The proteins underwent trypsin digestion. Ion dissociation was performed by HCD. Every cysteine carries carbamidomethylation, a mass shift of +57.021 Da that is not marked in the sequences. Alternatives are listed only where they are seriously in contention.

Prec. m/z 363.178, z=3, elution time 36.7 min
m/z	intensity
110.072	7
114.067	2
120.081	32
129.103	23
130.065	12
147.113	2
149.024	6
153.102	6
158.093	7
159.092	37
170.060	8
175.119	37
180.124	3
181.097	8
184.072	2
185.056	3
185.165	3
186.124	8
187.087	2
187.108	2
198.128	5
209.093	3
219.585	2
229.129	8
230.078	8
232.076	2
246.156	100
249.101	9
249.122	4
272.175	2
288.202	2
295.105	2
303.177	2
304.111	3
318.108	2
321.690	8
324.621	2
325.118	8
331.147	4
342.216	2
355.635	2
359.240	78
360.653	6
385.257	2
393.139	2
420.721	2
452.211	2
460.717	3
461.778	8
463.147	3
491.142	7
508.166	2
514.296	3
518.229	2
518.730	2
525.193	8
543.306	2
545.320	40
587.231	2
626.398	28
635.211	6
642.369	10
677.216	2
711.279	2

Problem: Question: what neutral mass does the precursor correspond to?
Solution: First m/z − 1.00728, then × 3: 1086.512 Da.

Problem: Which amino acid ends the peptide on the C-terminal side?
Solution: R (arginine).

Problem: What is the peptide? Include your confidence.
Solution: NDDTPWIAR
Confidence in the match: very high, 99%
Close rivals: n/a

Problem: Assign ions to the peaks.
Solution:
| m/z | ion |
|---|---|
| 175.12 | y1 |
| 246.16 | y2 |
| 359.24 | y3 |
| 180.12 | y3 2+ |
| 545.32 | y4 |
| 642.37 | y5 |
| 321.69 | y5 2+ |
| 230.08 | b2 |
| 158.09 | y1-NH3 |
| 229.13 | y2-NH3 |
| 342.22 | y3-NH3 |
| 420.72 | y7-H2O 2+ |
| 525.19 | b5-H2O |
| 711.28 | b6-H2O |
| 159.09 | immonium W |

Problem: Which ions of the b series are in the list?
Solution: b2.

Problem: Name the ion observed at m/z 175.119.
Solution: The peak at m/z 175.119 comes from y1, that is, the last residue (R), charge 1+.

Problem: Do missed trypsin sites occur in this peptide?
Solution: Count: 0.